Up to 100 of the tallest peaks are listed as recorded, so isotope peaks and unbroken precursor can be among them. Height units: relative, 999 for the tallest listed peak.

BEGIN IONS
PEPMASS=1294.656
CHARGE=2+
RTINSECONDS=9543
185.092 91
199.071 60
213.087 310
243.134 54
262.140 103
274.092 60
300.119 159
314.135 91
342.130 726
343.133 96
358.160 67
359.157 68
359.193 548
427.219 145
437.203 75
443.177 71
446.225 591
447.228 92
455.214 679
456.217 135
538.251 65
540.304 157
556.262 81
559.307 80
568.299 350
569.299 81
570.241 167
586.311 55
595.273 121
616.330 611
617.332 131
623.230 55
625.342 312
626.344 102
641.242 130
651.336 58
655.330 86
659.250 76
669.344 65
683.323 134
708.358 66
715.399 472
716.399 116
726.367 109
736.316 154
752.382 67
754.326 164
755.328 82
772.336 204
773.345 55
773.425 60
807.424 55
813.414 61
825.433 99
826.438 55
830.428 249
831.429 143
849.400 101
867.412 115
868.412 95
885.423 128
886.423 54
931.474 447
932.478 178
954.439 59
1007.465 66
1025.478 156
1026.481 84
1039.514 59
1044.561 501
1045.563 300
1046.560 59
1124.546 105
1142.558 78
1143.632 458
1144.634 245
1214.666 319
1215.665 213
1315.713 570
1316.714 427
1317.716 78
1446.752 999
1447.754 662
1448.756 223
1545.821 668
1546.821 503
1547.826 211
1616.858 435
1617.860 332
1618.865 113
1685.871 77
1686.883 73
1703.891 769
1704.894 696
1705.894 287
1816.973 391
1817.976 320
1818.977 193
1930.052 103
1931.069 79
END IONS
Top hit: DTTPDELLSAVMTAVLTDVGLSPDK (high)
Modifications: none
Molecular formula: C111H186N26O42S
Explained intensity: 87%
Measured neutral mass: 2587.297 Da
Stretches of unproven order: D1-E6, D24-K25
Fragment matches: 185.092 int. SP, 199.071 b2-H2O, 213.087 int. PD, 243.134 int. EL, 262.140 y2, 300.119 b3-H2O, 314.135 int. TPD, 342.130 int. PDE, 343.133 int. PDE iso1, 358.160 int. DEL, 359.193 y3, 443.177 int. TPDE, 446.225 y4, 447.228 y4 iso1, 455.214 int. PDEL, 456.217 int. PDEL iso1, 559.307 y5, 568.299 int. PDELL, 569.299 int. PDELL iso1, 616.330 y6, 617.332 y6 iso1, 641.242 b6-H2O, 655.330 int. PDELLS, 659.250 b6, 715.399 y7, 716.399 y7 iso1, 754.326 b7-H2O, 755.328 b7-H2O iso1, 772.336 b7, 773.345 b7 iso1, 830.428 y8, 831.429 y8 iso1, 867.412 b8-H2O, 868.412 b8-H2O iso1, 885.423 b8, 886.423 b8 iso1, 931.474 y9, 932.478 y9 iso1, 954.439 b9-H2O, 1025.478 b10-H2O, 1026.481 b10-H2O iso1, 1044.561 y10, 1045.563 y10 iso1, 1046.560 y10 iso2, 1124.546 b11-H2O, 1142.558 b11, 1143.632 y11, 1144.634 y11 iso1, 1214.666 y12, 1215.665 y12 iso1, 1315.713 y13, 1316.714 y13 iso1, 1317.716 y13 iso2, 1446.752 y14, 1447.754 y14 iso1, 1448.756 y14 iso2, 1545.821 y15, 1546.821 y15 iso1, 1547.826 y15 iso2, 1616.858 y16, 1617.860 y16 iso1, 1618.865 y16 iso2, 1685.871 y17-H2O, 1686.883 y17-H2O iso1, 1703.891 y17, 1704.894 y17 iso1, 1705.894 y17 iso2, 1816.973 y18, 1817.976 y18 iso1, 1818.977 y18 iso2, 1930.052 y19, 1931.069 y19 iso1

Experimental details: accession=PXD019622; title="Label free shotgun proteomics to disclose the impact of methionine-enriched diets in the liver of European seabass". Species: Dicentrarchus labrax. Sample details: material: liver; time: 85 days of feeding. Enzyme used for proteolysis: trypsin. Spectra were acquired on Q Exactive.